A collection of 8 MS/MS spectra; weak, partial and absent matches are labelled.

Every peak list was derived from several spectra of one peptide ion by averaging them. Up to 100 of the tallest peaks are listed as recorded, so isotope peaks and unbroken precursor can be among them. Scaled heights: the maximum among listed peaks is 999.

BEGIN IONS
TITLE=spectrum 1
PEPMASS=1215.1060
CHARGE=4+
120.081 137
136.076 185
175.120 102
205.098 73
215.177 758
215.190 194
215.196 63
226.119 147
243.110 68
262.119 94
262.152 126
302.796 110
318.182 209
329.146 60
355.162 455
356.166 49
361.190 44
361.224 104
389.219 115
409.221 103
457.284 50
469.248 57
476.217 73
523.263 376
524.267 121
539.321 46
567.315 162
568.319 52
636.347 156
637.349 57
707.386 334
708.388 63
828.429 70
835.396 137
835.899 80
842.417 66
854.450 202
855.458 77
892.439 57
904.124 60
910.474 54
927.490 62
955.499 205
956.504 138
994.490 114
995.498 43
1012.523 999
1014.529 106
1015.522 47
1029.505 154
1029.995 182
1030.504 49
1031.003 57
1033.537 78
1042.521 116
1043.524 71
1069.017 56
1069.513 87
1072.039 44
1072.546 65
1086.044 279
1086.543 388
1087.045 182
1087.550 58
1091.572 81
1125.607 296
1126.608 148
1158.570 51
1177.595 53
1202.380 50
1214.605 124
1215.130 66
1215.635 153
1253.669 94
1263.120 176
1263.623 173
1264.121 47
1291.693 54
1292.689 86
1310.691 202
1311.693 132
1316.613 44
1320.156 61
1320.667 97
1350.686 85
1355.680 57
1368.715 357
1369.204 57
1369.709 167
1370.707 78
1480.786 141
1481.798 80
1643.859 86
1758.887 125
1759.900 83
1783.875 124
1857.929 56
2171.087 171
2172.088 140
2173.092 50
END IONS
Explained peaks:
* 120.081 = Imm-F
* 136.076 = Imm-Y
* 175.120 = y1
* 205.098 = b2
* 243.110 = int. GGQ
* 262.119 = int. NF
* 262.152 = y2
* 318.182 = b3
* 361.224 = a4
* 389.219 = b4
* 409.221 = y3
* 469.248 = y8-H2O^2+
* 523.263 = y4
* 524.267 = y4 isotope
* 636.347 = y5
* 637.349 = y5 isotope
* 707.386 = y6
* 708.388 = y6 isotope
* 854.450 = y7
* 855.458 = y7 isotope
* 955.499 = y8
* 956.504 = y8 isotope
* 1012.523 = y9
* 1029.505 = b18^2+
* 1029.995 = b18^2+ isotope
* 1030.504 = b18^2+ 2nd isotope
* 1031.003 = b18^2+ 3rd isotope
* 1086.044 = b19^2+
* 1086.543 = b19^2+ isotope
* 1087.045 = b19^2+ 2nd isotope
* 1087.550 = b19^2+ 3rd isotope
* 1125.607 = y10
* 1126.608 = y10 isotope
* 1158.570 = b11
* 1253.669 = y11
* 1292.689 = y12-H2O
* 1310.691 = y12
* 1311.693 = y12 isotope
* 1320.156 = b23^2+
* 1320.667 = b23^2+ isotope
* 1350.686 = y13-NH3
* 1480.786 = y14
* 1481.798 = y14 isotope
* 1643.859 = y15
* 1758.887 = y16
* 1759.900 = y16 isotope
* 1857.929 = b16
* 2171.087 = b19
* 2172.088 = b19 isotope
* 2173.092 = b19 2nd isotope
Sequences that fit:
1) FGLAPLGC(+57.02)GWVIWRDEEALPQ(+0.98)ELVFN(+0.98)VDYLGGQIGTFAINFSR, probability 90%
Order not shown by the fragments: F1-G2, P5-V11, I12-E16, E17-A18, P20-L23, V24-V27, L30-G31

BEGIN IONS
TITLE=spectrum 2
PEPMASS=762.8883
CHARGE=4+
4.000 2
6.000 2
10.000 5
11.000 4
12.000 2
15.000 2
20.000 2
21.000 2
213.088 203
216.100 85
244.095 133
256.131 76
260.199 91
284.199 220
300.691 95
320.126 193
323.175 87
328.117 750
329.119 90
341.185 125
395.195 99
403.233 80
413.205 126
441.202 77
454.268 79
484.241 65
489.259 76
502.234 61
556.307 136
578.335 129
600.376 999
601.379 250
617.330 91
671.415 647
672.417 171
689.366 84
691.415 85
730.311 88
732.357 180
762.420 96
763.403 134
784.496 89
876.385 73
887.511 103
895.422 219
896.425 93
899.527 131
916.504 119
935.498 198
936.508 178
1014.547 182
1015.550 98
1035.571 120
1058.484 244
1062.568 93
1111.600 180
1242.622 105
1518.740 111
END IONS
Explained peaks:
* 213.088 = int. PD
* 216.100 = int. NE-CO
* 244.095 = int. NE
* 256.131 = int. PGT
* 260.199 = y2
* 300.691 = y6^2+
* 320.126 = b3
* 328.117 = int. PDD
* 329.119 = int. PDD isotope
* 341.185 = int. PGSV
* 441.202 = int. PDDI
* 454.268 = int. PGSVL
* 556.307 = y11^2+
* 600.376 = y6
* 601.379 = y6 isotope
* 671.415 = y7
* 672.417 = y7 isotope
* 730.311 = b7-NH3
* 784.496 = y8
* 876.385 = b8
* 899.527 = y9
* 1014.547 = y10
* 1015.550 = y10 isotope
* 1111.600 = y11
Sequences that fit:
1) FDGLNEAEFPGTVHVAGPVPDDIAPGSVLK, probability 90%
Species: Escherichia coli
Order not shown by the fragments: F1-G3, L4-E8, F9-V19, P25-V28, L29-K30

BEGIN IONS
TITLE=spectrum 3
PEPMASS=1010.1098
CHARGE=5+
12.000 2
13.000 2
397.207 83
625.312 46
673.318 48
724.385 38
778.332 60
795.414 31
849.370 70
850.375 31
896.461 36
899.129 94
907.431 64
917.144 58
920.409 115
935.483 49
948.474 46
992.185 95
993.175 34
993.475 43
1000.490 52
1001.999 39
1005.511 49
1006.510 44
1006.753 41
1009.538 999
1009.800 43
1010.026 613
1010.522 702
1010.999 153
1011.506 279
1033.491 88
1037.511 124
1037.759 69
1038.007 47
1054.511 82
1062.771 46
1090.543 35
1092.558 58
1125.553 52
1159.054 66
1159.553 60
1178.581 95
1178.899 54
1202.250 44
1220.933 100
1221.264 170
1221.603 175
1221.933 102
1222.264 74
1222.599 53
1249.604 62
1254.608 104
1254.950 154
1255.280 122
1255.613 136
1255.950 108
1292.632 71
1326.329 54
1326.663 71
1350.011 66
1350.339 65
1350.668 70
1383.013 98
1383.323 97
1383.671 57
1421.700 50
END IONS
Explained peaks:
* 397.207 = int. PEAV
* 625.312 = int. PEAVIN(+0.98)
* 673.318 = b6
* 778.332 = y7
* 849.370 = y8
* 850.375 = y8 isotope
* 920.409 = y9
* 935.483 = y45^5+
* 1000.490 = b9
* 1033.491 = y10
* 1054.511 = b10-NH3
* 1178.581 = y22-H2O^2+
* 1220.933 = y35^3+
* 1221.264 = y35^3+ isotope
* 1221.603 = y35^3+ 2nd isotope
* 1221.933 = y35^3+ 3rd isotope
* 1254.608 = y36^3+
* 1254.950 = y36^3+ isotope
* 1255.280 = y36^3+ 2nd isotope
* 1255.613 = y36^3+ 3rd isotope
Sequences that fit:
1) FEPEAVIN(+0.98)VATLTGAC(+57.02)VIALGHHITGLMANHNPLAHELIAASEQSGDR, probability 30%
2) FEPEAVINVATLTGAC(+57.02)VIALGHHITGLMAN(+0.98)HNPLAHELIAASEQSGDR, probability 15%
3) FEPEAVINVATLTGAC(+57.02)VIALGHHITGLMANHN(+0.98)PLAHELIAASEQSGDR, probability 15%
Positional isomers that this scan does not fully resolve.

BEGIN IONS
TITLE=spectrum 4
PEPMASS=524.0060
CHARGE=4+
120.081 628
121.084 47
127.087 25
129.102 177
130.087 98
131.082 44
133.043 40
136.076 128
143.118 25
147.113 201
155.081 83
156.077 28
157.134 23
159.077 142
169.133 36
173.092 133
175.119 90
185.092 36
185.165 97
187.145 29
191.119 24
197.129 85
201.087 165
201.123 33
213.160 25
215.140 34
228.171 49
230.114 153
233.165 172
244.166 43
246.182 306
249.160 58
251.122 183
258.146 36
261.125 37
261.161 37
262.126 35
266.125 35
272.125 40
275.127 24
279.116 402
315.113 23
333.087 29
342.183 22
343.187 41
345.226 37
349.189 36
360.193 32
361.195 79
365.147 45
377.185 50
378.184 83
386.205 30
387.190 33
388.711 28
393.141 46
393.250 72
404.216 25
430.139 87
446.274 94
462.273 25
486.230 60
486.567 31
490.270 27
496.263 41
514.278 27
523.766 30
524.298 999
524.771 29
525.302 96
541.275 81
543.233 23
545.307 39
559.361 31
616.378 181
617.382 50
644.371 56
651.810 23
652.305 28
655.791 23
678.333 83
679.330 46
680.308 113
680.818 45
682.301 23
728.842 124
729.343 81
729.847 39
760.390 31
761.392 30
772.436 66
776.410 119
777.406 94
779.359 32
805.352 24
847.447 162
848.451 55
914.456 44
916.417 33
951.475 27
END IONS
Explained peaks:
* 120.081 = Imm-F
* 121.084 = Imm-F isotope
* 129.102 = y1-H2O
* 130.087 = y1-NH3
* 133.043 = Imm-C(cam)
* 147.113 = y1
* 230.114 = int. TGA
* 233.165 = a2
* 258.146 = y2-H2O
* 261.161 = b2
* 315.113 = int. PGC(+57.02)
* 333.087 = int. GC(+57.02)D
* 343.187 = y8^3+
* 377.185 = int. TGAF
* 386.205 = y3-H2O
* 387.190 = y3-NH3
* 404.216 = y3
* 430.139 = int. PGC(+57.02)D
* 462.273 = a5
* 486.230 = y12^3+
* 486.567 = y12^3+ isotope
* 490.270 = b5
* 514.278 = y8^2+
* 541.275 = y4
* 543.233 = int. PGC(+57.02)DI
* 651.810 = y10^2+
* 652.305 = y10^2+ isotope
* 678.333 = y5
* 679.330 = y5 isotope
* 680.308 = y11^2+
* 680.818 = y11^2+ isotope
* 728.842 = y12^2+
* 729.343 = y12^2+ isotope
* 729.847 = y12^2+ 2nd isotope
* 760.390 = y6-NH3
* 761.392 = y6-NH3 isotope
* 914.456 = y7
Sequences that fit:
1) FITGAFPGC(+57.02)DIHVHHQEK, probability 99%
Order not shown by the fragments: F1-I2, T3-A5, C9-D10, H12-V13, Q16-E17

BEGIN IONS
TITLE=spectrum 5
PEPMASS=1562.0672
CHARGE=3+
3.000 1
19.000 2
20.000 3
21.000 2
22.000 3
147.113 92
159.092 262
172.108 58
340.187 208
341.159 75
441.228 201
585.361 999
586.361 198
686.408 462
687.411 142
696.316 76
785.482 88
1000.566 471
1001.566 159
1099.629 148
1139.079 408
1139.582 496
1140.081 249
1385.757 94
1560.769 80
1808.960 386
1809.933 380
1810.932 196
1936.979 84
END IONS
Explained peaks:
* 147.113 = y1
* 159.092 = Imm-W
* 340.187 = int. PEL
* 341.159 = int. PGW
* 441.228 = int. TPEL
* 585.361 = y5
* 586.361 = y5 isotope
* 686.408 = y6
* 687.411 = y6 isotope
* 785.482 = y7
* 1000.566 = y9
* 1001.566 = y9 isotope
* 1099.629 = y10
* 1139.079 = y21^2+
* 1139.582 = y21^2+ isotope
* 1140.081 = y21^2+ 2nd isotope
* 1385.757 = y13
* 1808.960 = y16
* 1936.979 = y18
Sequences that fit:
1) EVVN(+0.98)TTYN(+0.98)LWDYGYGAFWPEPGWGAPYYTNAVSQVTPELVK, probability 90%
Species: Escherichia coli
Order not shown by the fragments: E1-E20, P21-W23, G24-A25, P26-Y28, T29-A31, S33-Q34, P37-V40

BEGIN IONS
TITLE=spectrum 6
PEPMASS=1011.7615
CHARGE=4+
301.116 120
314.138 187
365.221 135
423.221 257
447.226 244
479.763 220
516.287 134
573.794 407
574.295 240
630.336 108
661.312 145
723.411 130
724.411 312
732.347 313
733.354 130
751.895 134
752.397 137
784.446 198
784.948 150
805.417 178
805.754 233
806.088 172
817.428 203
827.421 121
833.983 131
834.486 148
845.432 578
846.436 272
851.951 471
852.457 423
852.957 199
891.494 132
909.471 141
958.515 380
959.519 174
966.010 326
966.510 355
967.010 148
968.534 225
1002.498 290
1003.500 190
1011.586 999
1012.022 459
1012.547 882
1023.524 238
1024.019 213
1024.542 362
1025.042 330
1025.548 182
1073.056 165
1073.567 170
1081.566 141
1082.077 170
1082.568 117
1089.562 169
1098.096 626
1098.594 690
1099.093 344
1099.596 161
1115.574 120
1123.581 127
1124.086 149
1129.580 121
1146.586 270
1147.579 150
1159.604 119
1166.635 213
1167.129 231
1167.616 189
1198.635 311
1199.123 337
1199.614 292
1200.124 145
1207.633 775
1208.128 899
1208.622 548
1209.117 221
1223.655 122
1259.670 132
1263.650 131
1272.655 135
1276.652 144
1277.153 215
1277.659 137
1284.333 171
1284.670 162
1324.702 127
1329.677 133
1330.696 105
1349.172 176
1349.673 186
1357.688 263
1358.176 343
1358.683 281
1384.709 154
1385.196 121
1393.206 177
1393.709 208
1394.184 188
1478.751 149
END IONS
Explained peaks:
* 301.116 = int. GNE
* 314.138 = b3-H2O
* 423.221 = b8^2+
* 479.763 = b9^2+
* 573.794 = b11^2+
* 574.295 = b11^2+ isotope
* 630.336 = b12^2+
* 661.312 = b6
* 732.347 = b7
* 733.354 = b7 isotope
* 751.895 = y12^2+
* 752.397 = y12^2+ isotope
* 805.417 = y21^3+
* 805.754 = y21^3+ isotope
* 806.088 = y21^3+ 2nd isotope
* 817.428 = y6
* 827.421 = b8-H2O
* 845.432 = b8
* 846.436 = b8 isotope
* 851.951 = y14^2+
* 852.457 = y14^2+ isotope
* 852.957 = y14^2+ 2nd isotope
* 909.471 = y15^2+
* 958.515 = b9
* 959.519 = b9 isotope
* 966.010 = y16^2+
* 966.510 = y16^2+ isotope
* 967.010 = y16^2+ 2nd isotope
* 1023.524 = y17^2+
* 1024.019 = y17^2+ isotope
* 1073.056 = y18^2+
* 1073.567 = y18^2+ isotope
* 1089.562 = b10
* 1123.581 = y19^2+
* 1124.086 = y19^2+ isotope
* 1146.586 = b11
* 1147.579 = b11 isotope
* 1198.635 = y21-H2O^2+
* 1199.123 = y21-H2O^2+ isotope
* 1199.614 = y21-H2O^2+ 2nd isotope
* 1200.124 = y21-H2O^2+ 3rd isotope
* 1207.633 = y21^2+
* 1208.128 = y21^2+ isotope
* 1208.622 = y21^2+ 2nd isotope
* 1209.117 = y21^2+ 3rd isotope
* 1259.670 = b12
* 1263.650 = y22-NH3^2+
* 1357.688 = y24^2+
* 1358.176 = y24^2+ isotope
* 1358.683 = y24^2+ 2nd isotope
* 1384.709 = y25-NH3^2+
* 1385.196 = y25-NH3^2+ isotope
* 1393.206 = y25^2+
* 1393.709 = y25^2+ isotope
* 1478.751 = b29^2+
Sequences that fit:
1) GHHTDIAIIMGLAGNEPATVDIDSIPGFIRDVEERER, probability 99%
Species: Escherichia coli
Order not shown by the fragments: G1-I6, G14-E16, P17-A18, S24-I25, P26-I29, R30-D31, V32-R37

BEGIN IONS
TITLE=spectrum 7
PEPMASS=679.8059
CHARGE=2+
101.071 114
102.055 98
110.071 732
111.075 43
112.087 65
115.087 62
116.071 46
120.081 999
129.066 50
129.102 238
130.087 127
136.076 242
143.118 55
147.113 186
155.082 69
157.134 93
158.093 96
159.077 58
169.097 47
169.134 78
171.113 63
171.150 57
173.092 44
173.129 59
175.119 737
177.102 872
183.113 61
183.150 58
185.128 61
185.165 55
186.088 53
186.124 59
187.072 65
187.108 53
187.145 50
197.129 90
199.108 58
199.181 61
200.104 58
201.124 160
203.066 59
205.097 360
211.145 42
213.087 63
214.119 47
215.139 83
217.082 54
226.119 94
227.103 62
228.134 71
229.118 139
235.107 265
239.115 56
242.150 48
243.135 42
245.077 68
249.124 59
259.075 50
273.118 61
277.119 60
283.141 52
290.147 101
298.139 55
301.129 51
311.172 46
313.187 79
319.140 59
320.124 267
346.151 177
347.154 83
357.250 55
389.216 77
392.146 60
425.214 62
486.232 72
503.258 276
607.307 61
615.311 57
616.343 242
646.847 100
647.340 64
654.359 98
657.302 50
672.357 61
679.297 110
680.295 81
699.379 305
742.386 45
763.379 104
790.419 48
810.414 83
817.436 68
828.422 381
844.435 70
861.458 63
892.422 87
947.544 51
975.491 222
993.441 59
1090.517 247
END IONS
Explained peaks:
* 102.055 = Imm-E
* 112.087 = Imm-R-NH3
* 120.081 = Imm-F
* 158.093 = y1-NH3
* 175.119 = y1
* 177.102 = a2
* 205.097 = b2
* 273.118 = y2-NH3
* 290.147 = y2
* 320.124 = b3
* 389.216 = y3
* 392.146 = int. DFE
* 486.232 = y4-NH3
* 503.258 = y4
* 616.343 = y5
* 699.379 = y6-CH4SO
* 763.379 = y6
* 828.422 = y7-CH4SO
* 892.422 = y7
* 975.491 = y8-CH4SO
* 1090.517 = y9-CH4SO
Sequences that fit:
1) GFDFEM(+15.99)INVDR, probability 99%
Species: Escherichia coli
Order not shown by the fragments: G1-F2

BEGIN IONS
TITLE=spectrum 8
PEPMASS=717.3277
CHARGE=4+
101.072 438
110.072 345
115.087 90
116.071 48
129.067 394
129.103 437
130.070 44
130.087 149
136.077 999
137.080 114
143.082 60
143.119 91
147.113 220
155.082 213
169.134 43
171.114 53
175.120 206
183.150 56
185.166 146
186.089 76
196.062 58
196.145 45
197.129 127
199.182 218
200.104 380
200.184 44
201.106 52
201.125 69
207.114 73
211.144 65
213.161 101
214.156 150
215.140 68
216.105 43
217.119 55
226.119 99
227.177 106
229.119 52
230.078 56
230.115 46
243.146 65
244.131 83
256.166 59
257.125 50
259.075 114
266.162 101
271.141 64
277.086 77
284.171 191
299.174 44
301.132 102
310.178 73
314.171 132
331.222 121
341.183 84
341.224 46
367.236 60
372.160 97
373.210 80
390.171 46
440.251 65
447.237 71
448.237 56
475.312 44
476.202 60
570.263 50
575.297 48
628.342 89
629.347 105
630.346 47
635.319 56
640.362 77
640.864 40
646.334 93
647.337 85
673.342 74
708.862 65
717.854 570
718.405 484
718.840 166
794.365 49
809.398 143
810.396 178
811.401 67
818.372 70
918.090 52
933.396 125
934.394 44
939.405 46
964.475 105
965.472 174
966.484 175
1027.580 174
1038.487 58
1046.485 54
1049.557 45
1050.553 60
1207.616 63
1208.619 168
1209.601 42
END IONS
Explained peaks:
* 101.072 = a2
* 110.072 = Imm-H
* 129.067 = b2
* 129.103 = y1-H2O
* 130.070 = b2 isotope
* 130.087 = y1-NH3
* 136.077 = Imm-Y
* 137.080 = Imm-Y isotope
* 147.113 = y1
* 200.104 = b3
* 201.106 = b3 isotope
* 243.146 = a4
* 266.162 = y2-H2O
* 271.141 = b4
* 284.171 = y2
* 299.174 = int. LGQ
* 447.237 = y3
* 575.297 = y4
* 646.334 = y5
* 809.398 = y6
Sequences that fit:
1) GAAAYMEHAHVLGQYDN(+0.98)DIYAQYHK, probability 90%
Species: Escherichia coli
Order not shown by the fragments: G1-A2, Y5-I19

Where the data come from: The sample comes from Escherichia coli. Spectra were acquired by HCD fragmentation.